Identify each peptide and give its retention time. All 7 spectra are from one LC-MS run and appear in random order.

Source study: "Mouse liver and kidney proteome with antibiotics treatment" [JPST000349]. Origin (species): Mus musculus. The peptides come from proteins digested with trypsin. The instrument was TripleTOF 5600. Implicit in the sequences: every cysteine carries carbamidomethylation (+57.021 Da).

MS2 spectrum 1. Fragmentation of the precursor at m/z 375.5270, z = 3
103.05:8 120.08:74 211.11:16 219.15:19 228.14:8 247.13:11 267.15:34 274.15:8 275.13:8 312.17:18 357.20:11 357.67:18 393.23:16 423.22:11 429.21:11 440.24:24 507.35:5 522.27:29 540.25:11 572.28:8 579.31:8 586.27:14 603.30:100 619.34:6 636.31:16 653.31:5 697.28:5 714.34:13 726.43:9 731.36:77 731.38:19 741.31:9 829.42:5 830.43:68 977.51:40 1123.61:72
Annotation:
120.08: imm(F)
267.15: a2
312.17: y2
357.67: y5-NH3++
423.22: y3-NH3
440.24: y3
522.27: b4
586.27: y4-NH3
603.30: y4
714.34: y5-NH3
731.36: y5
830.43: y6
977.51: y7
Hits:
#1 FFVQYQHR: firm
Recorded at 27.6 min

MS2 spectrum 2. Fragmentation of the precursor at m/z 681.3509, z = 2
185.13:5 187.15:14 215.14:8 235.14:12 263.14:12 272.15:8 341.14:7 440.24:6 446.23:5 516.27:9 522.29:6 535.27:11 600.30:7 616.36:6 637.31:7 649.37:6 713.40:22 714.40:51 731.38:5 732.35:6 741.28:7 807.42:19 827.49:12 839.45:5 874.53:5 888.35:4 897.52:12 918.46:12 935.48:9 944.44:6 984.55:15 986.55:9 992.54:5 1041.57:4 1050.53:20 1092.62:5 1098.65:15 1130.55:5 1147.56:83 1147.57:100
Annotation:
187.15: a2
215.14: b2
341.14: int(PDQ)
522.29: y4
637.31: y5
807.42: y7
918.46: y8-NH3
935.48: y8
1050.53: y9
1130.55: y10-NH3
1147.56: y10
Hits:
#1 TLPDQGLDDFLK: firm
Recorded at 55.7 min

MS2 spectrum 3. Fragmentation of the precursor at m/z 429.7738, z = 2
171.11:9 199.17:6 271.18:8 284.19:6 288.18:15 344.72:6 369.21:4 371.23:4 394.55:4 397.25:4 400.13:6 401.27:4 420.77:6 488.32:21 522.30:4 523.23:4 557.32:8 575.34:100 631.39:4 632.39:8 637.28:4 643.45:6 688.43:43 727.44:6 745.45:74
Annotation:
271.18: y2-NH3
284.19: b3
288.18: y5++
344.72: y6++
371.23: b4
420.77: parent-H2O++
488.32: y4
575.34: y5
688.43: y6
727.44: y7-H2O
745.45: y7
Hits:
#1 LGISSLIR: firm
Recorded at 44.9 min

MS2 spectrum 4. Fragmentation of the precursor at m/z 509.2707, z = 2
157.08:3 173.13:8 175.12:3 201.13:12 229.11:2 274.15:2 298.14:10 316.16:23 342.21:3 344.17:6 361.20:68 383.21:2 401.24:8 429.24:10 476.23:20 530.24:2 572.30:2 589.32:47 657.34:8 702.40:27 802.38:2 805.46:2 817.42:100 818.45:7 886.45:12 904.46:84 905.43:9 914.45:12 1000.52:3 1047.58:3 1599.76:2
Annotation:
173.13: a2
175.12: y1
298.14: b3-H2O
316.16: b3
344.17: y2-NH3
361.20: y2
401.24: a4
429.24: b4
476.23: y3
589.32: y4
657.34: b6
702.40: y5
817.42: y6
886.45: y7-H2O
904.46: y7
Hits:
#1 LSDLLDWR: firm
Recorded at 53.7 min

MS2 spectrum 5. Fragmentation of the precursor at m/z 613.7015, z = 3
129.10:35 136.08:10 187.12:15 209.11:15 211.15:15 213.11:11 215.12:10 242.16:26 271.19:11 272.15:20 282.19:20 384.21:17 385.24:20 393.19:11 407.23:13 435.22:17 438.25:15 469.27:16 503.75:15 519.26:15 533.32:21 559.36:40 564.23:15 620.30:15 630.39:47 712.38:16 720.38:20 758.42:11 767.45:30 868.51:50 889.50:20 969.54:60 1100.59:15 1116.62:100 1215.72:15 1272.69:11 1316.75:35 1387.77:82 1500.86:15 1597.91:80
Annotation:
559.36: y5
630.39: y6
767.45: y7
868.51: y8
969.54: y9
1116.62: y10
1316.75: y12
1387.77: y13
1500.86: y14
1597.91: y15
Hits:
#1 KLPIATVFTTHATLLGR: firm
Recorded at 49.1 min

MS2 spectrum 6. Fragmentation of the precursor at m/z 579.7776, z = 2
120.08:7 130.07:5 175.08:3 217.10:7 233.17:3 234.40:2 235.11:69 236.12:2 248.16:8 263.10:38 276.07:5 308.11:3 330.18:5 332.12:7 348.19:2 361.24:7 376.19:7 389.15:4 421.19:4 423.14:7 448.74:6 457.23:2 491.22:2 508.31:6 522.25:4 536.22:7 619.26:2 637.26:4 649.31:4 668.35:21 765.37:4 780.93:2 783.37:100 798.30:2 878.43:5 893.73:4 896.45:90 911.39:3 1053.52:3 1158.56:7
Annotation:
120.08: imm(F)
235.11: a2
248.16: y2
263.10: b2
276.07: int(DC)
308.11: int(CF)
348.19: a3
361.24: y3
376.19: b3
389.15: int(IDC)
421.19: int(CFL)
423.14: int(DCF)
448.74: y7++
491.22: b4
508.31: y4
536.22: int(FIDC)
668.35: y5
765.37: y6-H2O
783.37: y6
878.43: y7-H2O
896.45: y7
911.39: b7
Hits:
#1 DFIDCFLTK: firm
Recorded at 64.0 min

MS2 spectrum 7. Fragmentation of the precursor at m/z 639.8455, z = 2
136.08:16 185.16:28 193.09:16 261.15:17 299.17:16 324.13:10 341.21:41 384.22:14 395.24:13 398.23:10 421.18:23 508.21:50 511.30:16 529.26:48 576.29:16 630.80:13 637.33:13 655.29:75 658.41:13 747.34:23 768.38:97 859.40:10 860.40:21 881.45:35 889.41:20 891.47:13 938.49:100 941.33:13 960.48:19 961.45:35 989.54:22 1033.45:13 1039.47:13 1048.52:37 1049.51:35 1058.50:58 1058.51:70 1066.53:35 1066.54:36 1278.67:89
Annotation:
299.17: int(QGI)
398.23: b4
508.21: y5
655.29: y6
768.38: y7
881.45: y8
938.49: y9
1048.52: y10-H2O
1049.51: y10-NH3
1058.51: b10-NH3
1066.53: y10
Hits:
#1 LVQGILFSCGGK: firm
Recorded at 45.8 min